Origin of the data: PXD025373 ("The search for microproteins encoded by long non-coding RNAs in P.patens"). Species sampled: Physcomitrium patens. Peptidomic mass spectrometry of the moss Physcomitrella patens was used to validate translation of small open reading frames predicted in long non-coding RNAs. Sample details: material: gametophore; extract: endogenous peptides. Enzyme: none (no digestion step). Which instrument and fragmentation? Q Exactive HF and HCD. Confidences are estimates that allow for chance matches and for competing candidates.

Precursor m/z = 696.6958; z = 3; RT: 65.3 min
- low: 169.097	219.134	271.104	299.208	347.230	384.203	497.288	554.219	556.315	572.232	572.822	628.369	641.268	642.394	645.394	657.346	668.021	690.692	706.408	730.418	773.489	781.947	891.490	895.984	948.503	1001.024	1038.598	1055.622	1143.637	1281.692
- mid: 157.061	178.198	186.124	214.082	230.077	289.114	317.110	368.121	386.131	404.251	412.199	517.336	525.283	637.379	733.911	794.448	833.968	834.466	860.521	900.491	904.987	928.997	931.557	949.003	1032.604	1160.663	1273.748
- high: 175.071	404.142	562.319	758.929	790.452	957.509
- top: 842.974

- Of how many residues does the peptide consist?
  The peptide is 21 residues long.

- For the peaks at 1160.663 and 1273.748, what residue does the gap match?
  It works out to 113.085, which fits leucine or isoleucine (L/I) (residue mass 113.084).

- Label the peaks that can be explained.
  y2 = 219.134; y3 = 347.230; y4 = 404.251; y5 = 517.336; y6 = 645.394; y7 = 773.489; y8 = 860.521; y9 = 931.557; y10 = 1032.604; y11 = 1160.663; y12 = 1273.748; y12++ = 637.379; y13++ = 730.418; y14++ = 758.929; y15++ = 794.448; y16++ = 842.974; y17++ = 900.491; y18++ = 928.997; y19++ = 957.509; y20++ = 1001.024; b2 = 175.071; b4 = 289.114; b5 = 404.142; b7 = 572.232; y6-NH3 = 628.369; y11-NH3 = 1143.637; y16-H2O++ = 833.968; y16-NH3++ = 834.466; y17-H2O++ = 891.490; y19-H2O++ = 948.503; y19-NH3++ = 949.003; b2-H2O = 157.061; b3-H2O = 214.082; b4-H2O = 271.104; b5-H2O = 386.131; b7-H2O = 554.219; p-H2O+++ = 690.692; internal PA = 169.097; internal GK = 186.124; internal GGD = 230.077; internal LGK = 299.208; internal SGGD = 317.110; internal PAGW = 412.199; internal PAGWL = 525.283

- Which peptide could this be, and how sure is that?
  SSGGDPAGWLQTASKQLGKLS (near certain)